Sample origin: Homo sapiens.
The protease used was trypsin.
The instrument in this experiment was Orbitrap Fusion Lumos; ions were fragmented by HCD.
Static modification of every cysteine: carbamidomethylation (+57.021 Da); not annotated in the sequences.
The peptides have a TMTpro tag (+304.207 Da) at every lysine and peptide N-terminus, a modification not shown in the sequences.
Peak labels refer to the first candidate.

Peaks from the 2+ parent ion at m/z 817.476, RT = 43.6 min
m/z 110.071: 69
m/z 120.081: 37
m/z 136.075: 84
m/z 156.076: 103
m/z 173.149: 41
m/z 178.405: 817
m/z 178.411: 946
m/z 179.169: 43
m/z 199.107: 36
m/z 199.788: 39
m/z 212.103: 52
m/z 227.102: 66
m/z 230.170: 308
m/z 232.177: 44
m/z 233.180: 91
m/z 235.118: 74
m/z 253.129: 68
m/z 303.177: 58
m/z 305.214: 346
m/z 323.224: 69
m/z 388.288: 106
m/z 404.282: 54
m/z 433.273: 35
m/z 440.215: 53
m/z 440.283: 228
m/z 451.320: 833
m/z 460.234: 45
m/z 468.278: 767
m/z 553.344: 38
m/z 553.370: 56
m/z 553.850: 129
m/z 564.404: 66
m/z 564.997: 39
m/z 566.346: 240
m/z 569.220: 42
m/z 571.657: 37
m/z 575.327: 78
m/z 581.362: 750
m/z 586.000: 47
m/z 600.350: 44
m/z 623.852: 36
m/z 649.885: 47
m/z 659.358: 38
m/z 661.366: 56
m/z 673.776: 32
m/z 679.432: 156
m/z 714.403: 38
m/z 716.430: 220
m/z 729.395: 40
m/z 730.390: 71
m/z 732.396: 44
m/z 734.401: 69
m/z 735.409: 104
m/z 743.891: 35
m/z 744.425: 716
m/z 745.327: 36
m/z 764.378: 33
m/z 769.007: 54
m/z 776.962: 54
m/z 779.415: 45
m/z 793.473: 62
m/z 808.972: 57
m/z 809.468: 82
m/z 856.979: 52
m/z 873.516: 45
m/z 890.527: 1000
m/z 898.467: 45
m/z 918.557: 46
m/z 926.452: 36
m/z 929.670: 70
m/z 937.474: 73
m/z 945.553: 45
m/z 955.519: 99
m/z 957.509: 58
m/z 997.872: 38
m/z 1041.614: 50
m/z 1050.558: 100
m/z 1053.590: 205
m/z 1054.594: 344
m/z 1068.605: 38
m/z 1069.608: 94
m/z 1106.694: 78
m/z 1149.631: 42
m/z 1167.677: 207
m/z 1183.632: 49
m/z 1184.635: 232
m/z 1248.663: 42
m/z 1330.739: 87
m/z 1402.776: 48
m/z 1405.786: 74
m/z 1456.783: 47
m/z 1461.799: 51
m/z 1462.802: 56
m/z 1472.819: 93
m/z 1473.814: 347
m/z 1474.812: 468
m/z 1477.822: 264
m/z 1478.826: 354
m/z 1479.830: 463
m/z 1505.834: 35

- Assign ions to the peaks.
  {"y1": 451.320, "y2": 566.346, "y3": 679.432, "y4": 793.473, "y5": 890.527, "y6": 1053.590, "b1": 468.278, "b2": 581.362, "b3": 744.425, "b5": 955.519, "b6": 1068.605, "b7": 1183.632, "y7-NH3++": 575.327, "a1": 440.283, "a2": 553.370, "a3": 716.430, "int(PNID)": 440.215, "imm Y": 136.075, "intact tag": 305.214}

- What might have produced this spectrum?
    YLYPNIDK (0.99)

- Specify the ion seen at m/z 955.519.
  Ion b5 is the peak at m/z 955.519: the first 5 residues (YLYPN), charge 1+.